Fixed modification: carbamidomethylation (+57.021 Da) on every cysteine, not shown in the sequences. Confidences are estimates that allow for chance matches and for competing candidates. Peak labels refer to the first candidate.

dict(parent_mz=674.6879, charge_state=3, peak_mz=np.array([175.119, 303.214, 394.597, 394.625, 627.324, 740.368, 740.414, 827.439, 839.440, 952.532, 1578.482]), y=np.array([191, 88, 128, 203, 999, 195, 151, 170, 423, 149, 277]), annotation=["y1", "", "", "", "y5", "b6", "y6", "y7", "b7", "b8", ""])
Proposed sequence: FVQHIDVLENSLGFTFR
Est. probability: 0.90
Not ruled out: none in contention
Modified residues: none | Matched intensity: 77% | Bonds covered: 7 of 16 | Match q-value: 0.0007 | Protein match: Alpha-2u globulin (Obp3, Q63213) | Termini: one end was not made by the enzyme | Residues whose order the peaks leave open: F1-D6, E9-N10, G13-F16

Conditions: The analysed material came from Rattus norvegicus. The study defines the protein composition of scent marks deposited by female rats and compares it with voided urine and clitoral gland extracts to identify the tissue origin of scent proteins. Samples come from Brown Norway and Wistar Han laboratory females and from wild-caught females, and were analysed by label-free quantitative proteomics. Conditions of this sample: method: nanoLC-MS/MS, data-dependent acquisition, label-free. The digestion used trypsin.